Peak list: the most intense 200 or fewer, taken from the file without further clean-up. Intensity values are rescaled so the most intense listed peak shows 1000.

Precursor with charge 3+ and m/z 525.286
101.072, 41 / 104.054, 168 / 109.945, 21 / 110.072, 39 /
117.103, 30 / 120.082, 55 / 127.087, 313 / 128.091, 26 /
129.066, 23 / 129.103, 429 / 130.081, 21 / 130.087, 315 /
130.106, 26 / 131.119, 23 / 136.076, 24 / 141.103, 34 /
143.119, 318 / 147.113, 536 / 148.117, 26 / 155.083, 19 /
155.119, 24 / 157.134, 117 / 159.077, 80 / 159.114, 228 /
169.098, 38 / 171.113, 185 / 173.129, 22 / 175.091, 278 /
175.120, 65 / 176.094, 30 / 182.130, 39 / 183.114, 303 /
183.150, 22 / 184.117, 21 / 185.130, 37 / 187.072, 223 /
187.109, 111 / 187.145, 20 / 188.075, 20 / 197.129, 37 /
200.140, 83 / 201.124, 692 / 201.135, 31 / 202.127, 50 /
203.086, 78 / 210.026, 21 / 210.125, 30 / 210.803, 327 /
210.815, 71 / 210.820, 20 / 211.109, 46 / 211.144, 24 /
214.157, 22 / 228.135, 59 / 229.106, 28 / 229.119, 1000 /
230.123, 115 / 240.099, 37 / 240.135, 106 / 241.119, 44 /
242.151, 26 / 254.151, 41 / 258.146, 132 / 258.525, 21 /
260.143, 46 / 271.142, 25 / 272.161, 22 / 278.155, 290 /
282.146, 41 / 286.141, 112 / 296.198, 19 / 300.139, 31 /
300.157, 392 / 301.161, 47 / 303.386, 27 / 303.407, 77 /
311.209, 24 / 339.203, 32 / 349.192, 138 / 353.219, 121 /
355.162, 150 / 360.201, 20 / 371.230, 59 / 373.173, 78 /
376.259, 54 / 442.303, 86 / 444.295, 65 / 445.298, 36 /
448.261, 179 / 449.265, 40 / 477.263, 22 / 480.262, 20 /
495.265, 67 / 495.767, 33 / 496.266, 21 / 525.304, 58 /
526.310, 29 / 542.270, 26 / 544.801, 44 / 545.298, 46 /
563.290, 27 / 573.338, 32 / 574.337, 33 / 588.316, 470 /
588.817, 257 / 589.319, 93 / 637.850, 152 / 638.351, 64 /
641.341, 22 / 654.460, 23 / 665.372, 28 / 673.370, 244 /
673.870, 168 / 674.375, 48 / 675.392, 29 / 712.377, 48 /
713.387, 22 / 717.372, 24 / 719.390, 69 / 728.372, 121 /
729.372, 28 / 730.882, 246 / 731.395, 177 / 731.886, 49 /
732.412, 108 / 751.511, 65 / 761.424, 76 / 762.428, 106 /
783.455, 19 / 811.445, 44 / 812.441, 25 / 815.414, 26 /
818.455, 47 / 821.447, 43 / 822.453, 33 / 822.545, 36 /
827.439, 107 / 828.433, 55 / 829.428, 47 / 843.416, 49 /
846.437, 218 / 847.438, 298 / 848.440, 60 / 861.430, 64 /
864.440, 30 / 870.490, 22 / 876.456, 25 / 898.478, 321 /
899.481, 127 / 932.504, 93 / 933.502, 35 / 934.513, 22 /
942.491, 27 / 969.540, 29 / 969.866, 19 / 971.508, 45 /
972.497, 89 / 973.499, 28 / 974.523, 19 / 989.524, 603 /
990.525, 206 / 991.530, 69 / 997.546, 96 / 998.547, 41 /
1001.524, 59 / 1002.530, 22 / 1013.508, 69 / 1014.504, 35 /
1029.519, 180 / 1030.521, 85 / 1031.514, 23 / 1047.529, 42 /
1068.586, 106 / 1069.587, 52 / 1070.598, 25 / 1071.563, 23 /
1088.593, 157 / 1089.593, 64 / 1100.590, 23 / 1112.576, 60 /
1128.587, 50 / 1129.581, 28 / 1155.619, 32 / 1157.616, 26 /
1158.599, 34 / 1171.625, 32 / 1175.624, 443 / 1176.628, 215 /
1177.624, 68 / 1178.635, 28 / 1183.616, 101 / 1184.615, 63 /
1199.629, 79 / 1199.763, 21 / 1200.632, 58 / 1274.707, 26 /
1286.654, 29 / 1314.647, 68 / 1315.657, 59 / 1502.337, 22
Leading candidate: IDAVSVGNVRDVAMK, confident, 99%
Formula: C66H116N20O22S
Theoretical neutral mass: 1572.8294 Da
Explained intensity: 59%
Cleavages seen: 14 of 14
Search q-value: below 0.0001
From protein: Mitochondrial-processing peptidase subunit beta (UQCR-C1, Q9VFF0)
Residues: 423-437
Species: Drosophila melanogaster
Measured neutral mass: 1572.836 Da
Residues the ladder does not order: none
Identified fragments: immonium M 104.054 | y1-H2O+ 129.103 | y1-NH3+ 130.087 | y1-H2O+ isotope 130.106 | internal-AV-CO 143.119 | y1+ 147.113 | y1+ isotope 148.117 | internal-DA-CO 159.077 | internal-VS-CO 159.114 | internal-VS-H2O 169.098 | internal-AV 171.113 | internal-AM-CO 175.091 | internal-AM-CO isotope 176.094 | internal-DA 187.072 | internal-VS 187.109 | internal-DA isotope 188.075 | a2+ 201.124 | a2+ isotope 202.127 | internal-AM 203.086 | b2-H2O+ 211.109 | b2+ 229.119 | b2+ isotope 230.123 | internal-AVS-H2O 240.135 | internal-AVS 258.146 | y2-H2O+ 260.143 | internal-VGN 271.142 | a3+ 272.161 | y2+ 278.155 | y5++ 282.146 | internal-DAV 286.141 | b3+ 300.157 | b3+ isotope 301.161 | y3+ 349.192 | y6++ 360.201 | internal-DAVS 373.173 | y4+ 448.261 | y4+ isotope 449.265 | y9++ 495.265 | y9++ isotope 495.767 | y9++ 2nd isotope 496.266 | y10++ 544.801 | y10++ isotope 545.298 | y5+ 563.290 | y11++ 588.316 | y11++ isotope 588.817 | y11++ 2nd isotope 589.319 | y12++ 637.850 | y12++ isotope 638.351 | y13++ 673.370 | y13++ isotope 673.870 | y13++ 2nd isotope 674.375 | y6+ 719.390 | y14++ 730.882 | y7+ 818.455 | y8+ 932.504 | y8+ isotope 933.502 | y8+ 2nd isotope 934.513 | y9-H2O+ 971.508 | y9-NH3+ 972.497 | y9-NH3+ isotope 973.499 | y9+ 989.524 | y9+ isotope 990.525 | y9+ 2nd isotope 991.530 | y10-NH3+ 1071.563 | y10+ 1088.593 | y10+ isotope 1089.593 | y11-H2O+ 1157.616 | y11-NH3+ 1158.599 | y11+ 1175.624 | y11+ isotope 1176.628 | y11+ 2nd isotope 1177.624 | y11+ 3rd isotope 1178.635

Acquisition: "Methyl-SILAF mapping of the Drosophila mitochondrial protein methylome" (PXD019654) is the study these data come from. The analysed material came from Drosophila melanogaster. For digestion, trypsin was used. MS2 fragmentation method: HCD.